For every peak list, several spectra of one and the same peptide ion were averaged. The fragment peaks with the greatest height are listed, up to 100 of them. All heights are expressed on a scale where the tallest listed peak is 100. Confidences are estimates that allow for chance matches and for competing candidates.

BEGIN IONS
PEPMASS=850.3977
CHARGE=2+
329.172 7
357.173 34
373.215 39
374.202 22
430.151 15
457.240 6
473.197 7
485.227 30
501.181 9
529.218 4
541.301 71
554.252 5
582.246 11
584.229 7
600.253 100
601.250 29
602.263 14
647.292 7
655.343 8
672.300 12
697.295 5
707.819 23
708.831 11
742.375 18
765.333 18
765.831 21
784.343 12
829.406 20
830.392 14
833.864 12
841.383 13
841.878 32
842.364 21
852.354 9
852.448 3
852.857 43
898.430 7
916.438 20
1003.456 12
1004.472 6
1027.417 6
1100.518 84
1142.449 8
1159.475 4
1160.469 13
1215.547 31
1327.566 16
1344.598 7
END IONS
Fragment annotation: 373.215: y3; 541.301: y5; 655.343: y6; 742.375: y7; 829.406: y8; 916.438: y9; 1003.456: y10; 1100.518: y11; 1215.547: y12; 672.300: y13++; 707.819: y14++; 765.333: y15++; 357.173: b4; 485.227: b5; 600.253: b6; 697.295: b7; 784.343: b8; 1159.475: b12; 1327.566: b14; 898.430: y9-H2O; 582.246: b6-H2O; 1027.417: b11-H2O; 1142.449: b12-NH3; 329.172: a4; 457.240: a5; 841.383: precursor-H2O++; 841.878: precursor-NH3++; 430.151: DAQD internal; 601.250: b6 isotope; 602.263: b6 2nd isotope; 765.831: y15++ isotope; 1004.472: y10 isotope
Sequence: VADAQDPSSSSNPAPTR
Certainty: high
Could also be: none
Formula: C68H110N22O29
Matched intensity: 79%
Bonds covered: 12 of 16
Stretches of unproven order: V1-A2, P13-A14, P15-R17

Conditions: In terms of species, the sample is from Zea mays. MS/MS fragmentation: CID.